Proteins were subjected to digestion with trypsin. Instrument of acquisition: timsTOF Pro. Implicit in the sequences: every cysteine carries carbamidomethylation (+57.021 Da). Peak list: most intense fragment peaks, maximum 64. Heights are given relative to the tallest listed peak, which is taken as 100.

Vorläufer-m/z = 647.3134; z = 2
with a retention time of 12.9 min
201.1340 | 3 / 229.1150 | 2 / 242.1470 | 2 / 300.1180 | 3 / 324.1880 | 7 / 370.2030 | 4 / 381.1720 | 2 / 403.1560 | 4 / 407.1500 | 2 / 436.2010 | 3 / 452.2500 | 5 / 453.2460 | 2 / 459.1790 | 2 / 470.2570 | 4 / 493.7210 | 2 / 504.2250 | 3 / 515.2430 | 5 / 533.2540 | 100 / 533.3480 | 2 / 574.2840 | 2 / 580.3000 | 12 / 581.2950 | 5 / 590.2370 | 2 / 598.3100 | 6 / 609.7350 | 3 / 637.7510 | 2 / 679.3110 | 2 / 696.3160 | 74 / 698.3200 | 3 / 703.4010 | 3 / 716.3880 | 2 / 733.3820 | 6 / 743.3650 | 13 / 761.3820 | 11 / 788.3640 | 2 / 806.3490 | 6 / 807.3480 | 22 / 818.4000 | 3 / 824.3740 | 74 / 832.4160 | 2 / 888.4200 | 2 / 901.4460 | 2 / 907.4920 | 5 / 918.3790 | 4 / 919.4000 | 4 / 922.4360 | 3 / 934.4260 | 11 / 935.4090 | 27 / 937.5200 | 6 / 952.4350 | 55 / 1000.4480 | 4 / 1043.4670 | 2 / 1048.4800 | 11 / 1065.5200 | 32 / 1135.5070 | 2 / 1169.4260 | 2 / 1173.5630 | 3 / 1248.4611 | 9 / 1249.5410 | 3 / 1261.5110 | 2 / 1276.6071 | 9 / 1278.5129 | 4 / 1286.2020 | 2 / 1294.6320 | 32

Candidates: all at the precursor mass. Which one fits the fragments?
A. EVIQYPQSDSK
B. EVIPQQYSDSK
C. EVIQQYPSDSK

Final answer: C, EVIQQYPSDSK. Counting the matched b and y ions gives 7 for A, 5 for B and 10 for C.

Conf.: high
Annotated peaks:
| m/z | ion |
|---|---|
| 229.1150 | b2 |
| 242.1470 | internal-IQ |
| 300.1180 | internal-PSD |
| 324.1880 | b3-H2O |
| 436.2010 | y4 |
| 452.2500 | b4-H2O |
| 470.2570 | b4 |
| 515.2430 | y5-H2O |
| 533.2540 | y5 |
| 574.2840 | y10-NH3++ |
| 580.3000 | b5-H2O |
| 581.2950 | b5-NH3 |
| 598.3100 | b5 |
| 696.3160 | y6 |
| 733.3820 | a6 |
| 743.3650 | b6-H2O |
| 761.3820 | b6 |
| 806.3490 | y7-H2O |
| 807.3480 | y7-NH3 |
| 824.3740 | y7 |
| 934.4260 | y8-H2O |
| 935.4090 | y8-NH3 |
| 952.4350 | y8 |
| 1043.4670 | b9-NH3 |
| 1048.4800 | y9-NH3 |
| 1065.5200 | y9 |